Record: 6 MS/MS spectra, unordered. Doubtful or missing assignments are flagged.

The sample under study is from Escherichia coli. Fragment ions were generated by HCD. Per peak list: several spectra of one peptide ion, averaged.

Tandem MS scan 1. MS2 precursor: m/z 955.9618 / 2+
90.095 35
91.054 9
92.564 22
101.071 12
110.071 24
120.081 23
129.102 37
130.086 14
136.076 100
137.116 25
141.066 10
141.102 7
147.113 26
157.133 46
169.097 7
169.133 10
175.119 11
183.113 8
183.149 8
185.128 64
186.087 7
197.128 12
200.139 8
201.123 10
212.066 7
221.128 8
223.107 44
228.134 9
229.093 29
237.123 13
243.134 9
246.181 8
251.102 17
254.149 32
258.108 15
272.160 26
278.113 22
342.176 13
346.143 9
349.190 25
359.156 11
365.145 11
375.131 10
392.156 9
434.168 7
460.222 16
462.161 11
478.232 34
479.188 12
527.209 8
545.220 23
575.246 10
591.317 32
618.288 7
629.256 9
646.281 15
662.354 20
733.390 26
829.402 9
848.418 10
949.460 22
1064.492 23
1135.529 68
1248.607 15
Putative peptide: ALSYNNIADTDAALECVK
Confidence in the match: 99%
Runners-up: none close
Calculated monoisotopic mass: 1909.9091 Da
Peak assignments:
136.076,Y immonium
1135.529,y(11)
185.128,b(2)
157.133,a(2)
223.107,int. SY-CO
129.102,y(1)-H2O
478.232,y(4)
254.149,b(3)-H2O
591.317,y(5)
229.093,int. NN
147.113,y(1)
272.160,b(3)
733.390,y(7)
349.190,y(3)
1064.492,y(10)
278.113,int. YN
949.460,y(9)
662.354,y(6)
251.102,int. SY
460.222,y(4)-H2O
1248.607,y(12)
646.281,b(6)-NH3
258.108,int. DAA
130.086,y(1)-NH3
342.176,int. NNI
479.188,int. SYNN
359.156,int. TDAA
365.145,int. SYN
848.418,y(8)
201.123,int. LS
228.134,int. NI
346.143,int. LEC
243.134,int. LE
392.156,int. YNN
200.139,int. NI-CO
183.113,int. LS-H2O
246.181,y(2)

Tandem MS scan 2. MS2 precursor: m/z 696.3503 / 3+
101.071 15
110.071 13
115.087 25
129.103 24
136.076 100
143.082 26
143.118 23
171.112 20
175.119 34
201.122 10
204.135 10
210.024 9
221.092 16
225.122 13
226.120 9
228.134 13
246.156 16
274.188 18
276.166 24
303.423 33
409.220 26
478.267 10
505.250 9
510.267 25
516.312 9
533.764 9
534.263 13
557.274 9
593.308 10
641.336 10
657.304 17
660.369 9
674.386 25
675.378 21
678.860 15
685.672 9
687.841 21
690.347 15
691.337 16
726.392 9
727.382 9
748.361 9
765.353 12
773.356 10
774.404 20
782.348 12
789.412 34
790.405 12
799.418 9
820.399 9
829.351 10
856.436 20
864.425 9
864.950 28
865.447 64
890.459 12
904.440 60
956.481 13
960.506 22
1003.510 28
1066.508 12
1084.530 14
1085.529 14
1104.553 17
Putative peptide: AATDPRSVGTQVDDGTLEVR
Confidence in the match: 99%
Runners-up: none close
Calculated monoisotopic mass: 2086.0291 Da
Peak assignments:
904.440,y(8)
175.119,y(1)
789.412,y(7)
864.950,y(16) 2+
1003.510,y(9)
143.082,b(2)
674.386,y(6)
115.087,a(2)
675.378,y(6) iso1
856.436,y(16)-NH3 2+
274.188,y(2)
101.071,Q immonium
690.347,prec-H2O 3+
956.481,b(10)
534.263,b(11)-NH3 2+
790.405,y(7) iso1
226.120,b(3)-H2O
533.764,b(11)-H2O 2+
516.312,y(4)

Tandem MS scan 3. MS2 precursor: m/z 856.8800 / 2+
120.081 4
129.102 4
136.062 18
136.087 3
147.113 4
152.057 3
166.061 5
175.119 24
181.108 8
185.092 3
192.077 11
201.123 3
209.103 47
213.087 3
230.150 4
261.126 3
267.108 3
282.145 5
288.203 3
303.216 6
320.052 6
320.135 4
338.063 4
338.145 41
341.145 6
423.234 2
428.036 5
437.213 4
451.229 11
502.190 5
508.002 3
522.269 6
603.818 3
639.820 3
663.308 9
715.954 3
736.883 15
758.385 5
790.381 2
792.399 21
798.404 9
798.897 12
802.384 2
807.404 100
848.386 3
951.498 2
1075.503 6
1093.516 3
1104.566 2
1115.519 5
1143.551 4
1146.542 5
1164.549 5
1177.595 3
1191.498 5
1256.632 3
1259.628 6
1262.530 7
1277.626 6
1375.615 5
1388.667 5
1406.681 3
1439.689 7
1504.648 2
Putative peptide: AHEIAGEEFNLSST(ph)K
Confidence in the match: 45%
Runners-up: AHEIAGEEFNLSS(ph)TK (prob. 30%); AHEIAGEEFNLS(ph)STK (prob. 25%)
The fragments leave the site open.
Peak assignments for the first candidate:
209.103,b(2)
338.145,b(3)
451.229,b(4)
181.108,a(2)
1262.530,y(11)
1277.626,y(12)-H3PO4
522.269,b(5)
1375.615,y(12)
1164.549,y(11)-H3PO4
1191.498,y(10)
502.190,y(4)
120.081,F immonium
320.135,b(3)-H2O
230.150,y(2)-H3PO4
147.113,y(1)
129.102,y(1)-H2O
1093.516,y(10)-H3PO4
1406.681,y(13)-H3PO4
1504.648,y(13)
423.234,a(4)

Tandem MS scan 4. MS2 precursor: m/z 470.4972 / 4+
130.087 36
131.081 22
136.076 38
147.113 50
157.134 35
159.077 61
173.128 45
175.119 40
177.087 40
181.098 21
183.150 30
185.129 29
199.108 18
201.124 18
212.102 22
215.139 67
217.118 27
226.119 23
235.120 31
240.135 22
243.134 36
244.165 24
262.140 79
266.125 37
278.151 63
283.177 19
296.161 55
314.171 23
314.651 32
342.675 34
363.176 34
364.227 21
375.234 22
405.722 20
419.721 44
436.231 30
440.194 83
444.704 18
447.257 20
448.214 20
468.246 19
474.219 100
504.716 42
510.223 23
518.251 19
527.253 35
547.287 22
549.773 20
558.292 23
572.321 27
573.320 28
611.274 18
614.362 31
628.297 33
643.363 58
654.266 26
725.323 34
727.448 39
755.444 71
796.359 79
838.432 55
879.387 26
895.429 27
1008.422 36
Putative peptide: ALRTEALAGTVANHPDDK
Confidence in the match: 99%
Runners-up: none close
Calculated monoisotopic mass: 1877.9595 Da
Peak assignments:
474.219,y(4)
796.359,y(7)
262.140,y(2)
755.444,b(7)
296.161,int. EAL-H2O
147.113,y(1)
727.448,a(7)
266.125,y(7) 3+
130.087,y(1)-NH3
157.134,a(2)
527.253,y(10) 2+
725.323,y(6)
185.129,b(2)
895.429,y(8)
314.171,int. EAL
448.214,y(8) 2+
518.251,y(10)-H2O 2+
611.274,y(5)

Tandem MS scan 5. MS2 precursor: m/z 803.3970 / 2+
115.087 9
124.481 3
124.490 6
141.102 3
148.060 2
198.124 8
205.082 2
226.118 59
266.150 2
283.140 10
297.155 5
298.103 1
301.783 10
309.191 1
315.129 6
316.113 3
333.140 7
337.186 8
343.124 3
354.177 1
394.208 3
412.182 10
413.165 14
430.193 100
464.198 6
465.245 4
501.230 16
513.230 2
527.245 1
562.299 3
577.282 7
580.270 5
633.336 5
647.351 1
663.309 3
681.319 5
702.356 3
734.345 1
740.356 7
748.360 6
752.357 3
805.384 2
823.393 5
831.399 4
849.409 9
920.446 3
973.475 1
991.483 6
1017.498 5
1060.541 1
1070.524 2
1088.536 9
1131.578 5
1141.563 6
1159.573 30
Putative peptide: AKPAPQGDTPAAAPQGE
Confidence in the match: 90%
Runners-up: none close
Calculated monoisotopic mass: 1604.7794 Da
Peak assignments:
430.193,y(4)
226.118,int. PQ
1159.573,b(13)-NH3
501.230,y(5)
413.165,y(4)-NH3
283.140,int. PQG
412.182,y(4)-H2O
849.409,b(9)-NH3
1088.536,b(12)-NH3
198.124,int. PQ-CO
333.140,y(3)
740.356,y(8)
748.360,b(8)-NH3
315.129,y(3)-H2O
823.393,y(9)-H2O
297.155,int. APQ
1017.498,b(11)-NH3
633.336,b(7)-NH3
394.208,int. PAPQ
316.113,y(3)-NH3
266.150,int. PAP
148.060,y(1)
205.082,y(2)
354.177,int. APQG

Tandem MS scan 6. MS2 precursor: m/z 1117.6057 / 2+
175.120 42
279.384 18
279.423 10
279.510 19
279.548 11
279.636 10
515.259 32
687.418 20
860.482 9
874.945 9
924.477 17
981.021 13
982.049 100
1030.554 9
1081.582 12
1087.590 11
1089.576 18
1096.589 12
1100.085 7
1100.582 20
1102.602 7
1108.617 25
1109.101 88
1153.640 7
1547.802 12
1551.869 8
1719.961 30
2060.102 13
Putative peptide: AAESRPAPFLIHQESNVIVR
Confidence in the match: 90%
Runners-up: none close
Calculated monoisotopic mass: 2233.1967 Da
Peak assignments:
982.049,y(17) 2+
1109.101,prec-NH3 2+
175.120,y(1)
515.259,b(5)
1719.961,y(15)
687.418,y(6)
924.477,b(17) 2+
2060.102,b(19)
981.021,b(18) 2+
1547.802,b(14)
1081.582,y(9)
1030.554,b(19) 2+
860.482,y(15) 2+
874.945,b(16) 2+
1551.869,y(13)
1153.640,b(11)